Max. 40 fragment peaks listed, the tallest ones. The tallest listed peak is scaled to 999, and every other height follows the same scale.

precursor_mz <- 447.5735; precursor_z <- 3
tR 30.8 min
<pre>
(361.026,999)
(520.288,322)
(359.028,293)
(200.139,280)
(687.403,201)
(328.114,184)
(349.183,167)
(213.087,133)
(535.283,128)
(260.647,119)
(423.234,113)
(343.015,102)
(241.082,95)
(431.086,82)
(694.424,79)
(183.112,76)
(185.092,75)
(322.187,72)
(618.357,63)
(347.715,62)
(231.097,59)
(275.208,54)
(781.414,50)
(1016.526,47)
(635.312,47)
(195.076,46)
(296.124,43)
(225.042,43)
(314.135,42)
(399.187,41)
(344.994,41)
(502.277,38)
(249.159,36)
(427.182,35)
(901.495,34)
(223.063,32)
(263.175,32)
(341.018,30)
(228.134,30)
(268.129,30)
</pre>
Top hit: NLPDDVPDTVKK, probability 90%
PTMs: none
Molecular formula: C58H97N15O21
Theoretical neutral mass: 1339.6983 Da
Error: +0.2 ppm
Cleavages seen: 5 of 11
Protein's organism: Chlorobaculum tepidum
Precursor neutral mass: 1339.699 Da
Order not fixed by the main ion series: N1-L2, D5-V6, P7-V10
Assigned peaks:
200.139,a2
687.403,y6
275.208,y2
1016.526,y9
901.495,y8
228.134,b2

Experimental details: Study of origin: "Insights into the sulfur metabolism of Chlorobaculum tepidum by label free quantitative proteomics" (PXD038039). This sample is of Chlorobaculum tepidum TLS origin. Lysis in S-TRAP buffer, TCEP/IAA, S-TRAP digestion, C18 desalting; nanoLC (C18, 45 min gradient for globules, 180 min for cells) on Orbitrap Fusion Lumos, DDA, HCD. Conditions of this sample: material: extracellular sulfur globules; time: 20 hours post incubation. Digestion was done with trypsin. Fragmentation | HCD.